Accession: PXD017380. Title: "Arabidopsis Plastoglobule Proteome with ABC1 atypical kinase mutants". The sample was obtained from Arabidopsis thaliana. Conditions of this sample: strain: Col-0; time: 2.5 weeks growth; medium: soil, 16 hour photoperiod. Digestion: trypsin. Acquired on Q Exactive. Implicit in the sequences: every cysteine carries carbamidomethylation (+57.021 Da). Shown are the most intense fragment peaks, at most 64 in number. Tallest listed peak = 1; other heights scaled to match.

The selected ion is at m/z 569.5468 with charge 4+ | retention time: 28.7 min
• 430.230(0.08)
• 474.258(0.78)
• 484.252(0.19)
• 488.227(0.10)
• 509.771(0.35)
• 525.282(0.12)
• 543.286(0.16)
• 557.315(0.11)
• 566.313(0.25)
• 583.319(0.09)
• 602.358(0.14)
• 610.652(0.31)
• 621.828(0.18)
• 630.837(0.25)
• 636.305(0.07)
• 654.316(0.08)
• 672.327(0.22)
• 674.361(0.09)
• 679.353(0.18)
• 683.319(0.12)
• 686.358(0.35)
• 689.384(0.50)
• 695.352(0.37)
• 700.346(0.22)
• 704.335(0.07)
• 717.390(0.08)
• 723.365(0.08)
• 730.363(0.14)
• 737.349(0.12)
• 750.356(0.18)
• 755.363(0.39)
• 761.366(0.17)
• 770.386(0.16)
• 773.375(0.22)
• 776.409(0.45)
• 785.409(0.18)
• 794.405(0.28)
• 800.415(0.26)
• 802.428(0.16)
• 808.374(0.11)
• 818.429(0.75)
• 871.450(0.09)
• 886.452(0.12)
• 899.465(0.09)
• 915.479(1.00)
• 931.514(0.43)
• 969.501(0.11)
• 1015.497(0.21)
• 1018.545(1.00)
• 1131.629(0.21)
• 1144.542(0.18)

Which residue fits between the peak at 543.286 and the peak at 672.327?
Subtraction gives 129.041, which matches the residue mass of glutamate (E) (129.043).

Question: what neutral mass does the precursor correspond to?
The value is 2274.158 Da, the product of (m/z − 1.00728) and 4.

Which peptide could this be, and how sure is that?
TESKPETLEEISLESKPETK (0.99)

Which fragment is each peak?
y16++ 915.479; y9 1018.545; y4 474.258; y7 818.429; y6 689.384; y8 931.514; b7-H2O 755.363; y12++ 695.352; y9++ 509.771; y12-H2O++ 686.358; y16+++ 610.652; y7-H2O 800.415; y10++ 566.313; y11++ 630.837; b7 773.375; b6 672.327; b9 1015.497; y10 1131.629; y11-H2O++ 621.828; b10 1144.542; y14++ 802.428; b5 543.286; y5 602.358; b8 886.452; y10-H2O++ 557.315; b6-H2O 654.316